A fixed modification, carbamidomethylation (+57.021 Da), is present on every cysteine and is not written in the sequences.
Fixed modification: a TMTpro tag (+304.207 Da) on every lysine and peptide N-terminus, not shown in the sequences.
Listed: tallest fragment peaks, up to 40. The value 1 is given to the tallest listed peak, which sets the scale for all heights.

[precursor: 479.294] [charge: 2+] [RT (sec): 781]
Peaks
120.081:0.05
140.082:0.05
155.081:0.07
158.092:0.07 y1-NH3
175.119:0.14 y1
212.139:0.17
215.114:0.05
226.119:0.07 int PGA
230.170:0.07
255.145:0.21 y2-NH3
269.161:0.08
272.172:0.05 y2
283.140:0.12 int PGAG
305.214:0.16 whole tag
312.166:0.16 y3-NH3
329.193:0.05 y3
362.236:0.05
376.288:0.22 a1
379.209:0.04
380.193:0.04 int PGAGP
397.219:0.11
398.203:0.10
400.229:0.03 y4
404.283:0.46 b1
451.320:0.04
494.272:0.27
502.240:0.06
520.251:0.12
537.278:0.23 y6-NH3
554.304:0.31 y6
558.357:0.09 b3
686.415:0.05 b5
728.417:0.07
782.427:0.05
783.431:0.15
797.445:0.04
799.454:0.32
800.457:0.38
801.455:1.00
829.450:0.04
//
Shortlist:
1. VPGAGPR - 99%
Modified residues: only the fixed ones
Calculated monoisotopic mass: 956.5728 Da
Cleavages seen: 5 of 6
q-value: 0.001
Protein match: Intercellular adhesion molecule 5 (Icam5, D4A435)
Residues: 144-150
Organism: Rattus norvegicus
Neutral mass: 956.573 Da
Residues whose order the peaks leave open: P2-G3

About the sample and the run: The origin of the sample is Rattus norvegicus. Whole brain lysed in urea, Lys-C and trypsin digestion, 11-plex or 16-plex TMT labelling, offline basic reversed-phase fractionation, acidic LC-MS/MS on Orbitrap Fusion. Conditions of this sample: material: whole brain. For digestion, trypsin was used. The peptide ions were fragmented by HCD; the mass spectrometer was Orbitrap Fusion.